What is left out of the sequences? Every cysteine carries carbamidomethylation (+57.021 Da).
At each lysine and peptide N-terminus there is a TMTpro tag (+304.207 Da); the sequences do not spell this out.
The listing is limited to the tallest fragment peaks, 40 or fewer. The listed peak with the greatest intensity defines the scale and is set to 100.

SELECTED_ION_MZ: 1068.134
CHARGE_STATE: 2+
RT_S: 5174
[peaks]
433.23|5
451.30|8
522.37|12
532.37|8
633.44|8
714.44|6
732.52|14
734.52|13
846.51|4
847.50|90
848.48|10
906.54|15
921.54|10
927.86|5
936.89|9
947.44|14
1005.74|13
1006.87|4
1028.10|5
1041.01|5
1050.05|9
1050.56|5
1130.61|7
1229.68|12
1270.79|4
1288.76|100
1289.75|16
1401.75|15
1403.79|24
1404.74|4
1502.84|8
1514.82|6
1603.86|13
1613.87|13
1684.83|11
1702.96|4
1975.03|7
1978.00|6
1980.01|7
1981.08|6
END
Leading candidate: GAVTVDPSVVGDLVAK
Probability correct: 99%
Mods: only the fixed ones
Matched intensity: 83%
Bonds covered: 11 of 15
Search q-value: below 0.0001
Organism: Streptomyces formicae
Residues whose order the peaks leave open: G1-A2, P7-V9, G11-D12
Ions assigned: b2 433.23; y1 451.30; y2 522.37; b3 532.37; b4 633.44; b5-H2O 714.44; b5 732.52; y4 734.52; b6 847.50; b6 M+1 848.48; y6 906.54; y7 1005.74; y7 M+1 1006.87; b9 1130.61; b10 1229.68; y10-H2O 1270.79; y10 1288.76; y10 M+1 1289.75; b12 1401.75; y11 1403.79; y11 M+1 1404.74; y12 1502.84; b13 1514.82; y13 1603.86; b14 1613.87; b15 1684.83; y14 1702.96

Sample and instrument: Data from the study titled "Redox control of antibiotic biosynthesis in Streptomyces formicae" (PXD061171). The biological source of the sample is Streptomyces formicae. Conditions of this sample: material: whole-cell biomass; medium: SFM agar; time: 5 days growth. Protein cleavage by trypsin. How were the spectra acquired? On Orbitrap Eclipse, using CID. Fragments were measured at unit resolution, so match them within 0.5 m/z.